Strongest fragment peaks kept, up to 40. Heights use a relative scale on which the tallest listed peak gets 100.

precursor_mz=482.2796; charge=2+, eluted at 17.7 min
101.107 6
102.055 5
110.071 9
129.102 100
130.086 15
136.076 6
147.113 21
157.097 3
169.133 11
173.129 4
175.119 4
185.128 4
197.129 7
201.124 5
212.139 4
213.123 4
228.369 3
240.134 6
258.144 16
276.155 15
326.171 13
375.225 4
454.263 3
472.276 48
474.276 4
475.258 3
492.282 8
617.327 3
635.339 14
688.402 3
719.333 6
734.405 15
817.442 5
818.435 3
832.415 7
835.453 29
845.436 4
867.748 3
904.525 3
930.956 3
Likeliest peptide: KTVYPVEK, 99%
PTMs: none; Chemical formula: C45H74N10O13; Calculated monoisotopic mass: 962.5437 Da; Explained intensity: 87%; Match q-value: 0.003; Observed mass: 962.545 Da; Residues the ladder does not order: none
Ions assigned:
mz,ion
147.113,y1
276.155,y2
375.225,y3
472.276,y4
635.339,y5
734.405,y6
835.453,y7
492.282,b4
688.402,b6
817.442,b7
129.102,y1-H2O
130.086,y1-NH3
258.144,y2-H2O
454.263,y4-H2O
617.327,y5-H2O
818.435,y7-NH3
212.139,b2-H2O
213.123,b2-NH3
474.276,b4-H2O
475.258,b4-NH3
101.107,a1
169.133,int. PV-CO
173.129,int. TV-CO
197.129,int. PV
201.124,int. TV
326.171,int. PVE
102.055,immonium E
136.076,immonium Y

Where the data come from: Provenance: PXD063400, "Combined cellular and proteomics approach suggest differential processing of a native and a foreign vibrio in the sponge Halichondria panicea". Recorded for this sample: organism: Halichondria panicea; material: dissociated sponge cells. The peptides come from proteins digested with trypsin. Mass spectrometer: Q Exactive Plus. Fragmentation method: HCD.